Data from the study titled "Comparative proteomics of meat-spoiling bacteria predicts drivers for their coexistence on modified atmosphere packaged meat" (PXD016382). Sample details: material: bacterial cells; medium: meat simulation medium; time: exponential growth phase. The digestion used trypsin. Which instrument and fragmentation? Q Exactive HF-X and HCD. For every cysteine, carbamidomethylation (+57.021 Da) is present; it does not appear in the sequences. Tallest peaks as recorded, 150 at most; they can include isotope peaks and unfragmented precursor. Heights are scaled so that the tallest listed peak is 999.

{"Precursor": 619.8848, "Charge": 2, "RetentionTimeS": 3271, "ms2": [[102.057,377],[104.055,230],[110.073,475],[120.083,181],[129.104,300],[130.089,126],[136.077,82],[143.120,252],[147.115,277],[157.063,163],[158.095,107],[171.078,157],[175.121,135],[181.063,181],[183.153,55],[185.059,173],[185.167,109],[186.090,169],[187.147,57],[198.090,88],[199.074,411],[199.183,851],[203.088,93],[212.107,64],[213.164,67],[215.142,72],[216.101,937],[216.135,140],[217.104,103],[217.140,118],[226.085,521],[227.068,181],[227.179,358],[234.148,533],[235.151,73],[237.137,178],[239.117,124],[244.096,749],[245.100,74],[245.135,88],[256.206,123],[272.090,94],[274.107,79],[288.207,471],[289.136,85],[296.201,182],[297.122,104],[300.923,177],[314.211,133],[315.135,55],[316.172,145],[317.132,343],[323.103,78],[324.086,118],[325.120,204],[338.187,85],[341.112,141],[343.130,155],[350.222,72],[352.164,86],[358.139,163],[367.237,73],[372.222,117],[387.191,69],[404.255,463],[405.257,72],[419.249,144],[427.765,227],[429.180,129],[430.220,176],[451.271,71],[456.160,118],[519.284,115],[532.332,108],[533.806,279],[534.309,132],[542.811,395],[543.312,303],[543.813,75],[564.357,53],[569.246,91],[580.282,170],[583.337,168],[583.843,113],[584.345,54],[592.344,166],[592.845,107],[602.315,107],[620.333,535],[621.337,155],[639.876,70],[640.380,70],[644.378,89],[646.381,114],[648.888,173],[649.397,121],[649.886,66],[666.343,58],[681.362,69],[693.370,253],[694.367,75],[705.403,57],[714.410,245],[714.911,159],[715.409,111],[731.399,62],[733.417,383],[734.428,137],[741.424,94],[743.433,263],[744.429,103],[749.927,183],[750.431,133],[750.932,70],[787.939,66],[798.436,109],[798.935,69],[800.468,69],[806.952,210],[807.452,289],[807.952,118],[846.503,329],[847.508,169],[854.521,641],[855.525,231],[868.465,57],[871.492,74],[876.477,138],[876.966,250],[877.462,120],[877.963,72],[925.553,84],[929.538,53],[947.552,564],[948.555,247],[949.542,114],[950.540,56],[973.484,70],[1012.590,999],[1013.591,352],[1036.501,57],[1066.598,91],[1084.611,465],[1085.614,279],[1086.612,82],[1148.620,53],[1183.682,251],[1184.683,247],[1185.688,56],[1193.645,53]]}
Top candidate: IISAPIQLDIR
Reliability: 0.99
Alternative assignments: none
Modifications: none
Formula: C56H99N15O16
Calculated mass: 1237.7394 Da
Precursor mass error: +12.6 ppm
Matched intensity: 18%
Cleavages seen: 6 of 10
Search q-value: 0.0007
Source protein: ABC-F family ATP-binding cassette domain-containing protein (RAK27_09130, A0AAW9JU80)
Organism: Carnobacterium maltaromaticum
Measured neutral mass: 1237.755 Da
Residues the ladder does not order: P5-I6, Q7-D9
Matched peaks:
| m/z | ion |
|---|---|
| 175.121 | y1 |
| 288.207 | y2 |
| 644.378 | y5 |
| 854.521 | y7 |
| 427.765 | y7^2 |
| 925.553 | y8 |
| 1012.590 | y9 |
| 227.179 | b2 |
| 314.211 | b3 |
| 158.095 | y1-NH3 |
| 419.249 | y7-NH3^2 |
| 296.201 | b3-H2O |
| 367.237 | b4-H2O |
| 199.183 | a2 |
| 855.525 | y7 13C |
| 1013.591 | y9 13C |
Another precursor seems to contribute: NENAMIVHTLITDGLSK (3+, m/z 619.33): y1 147.115, y2 234.148, b2 244.096, b3 358.139, y4 404.255, b4 429.180, y5 519.284, y6 620.333, y7 733.417, y8 846.503, y9 947.552, y10 1084.611, y11 1183.682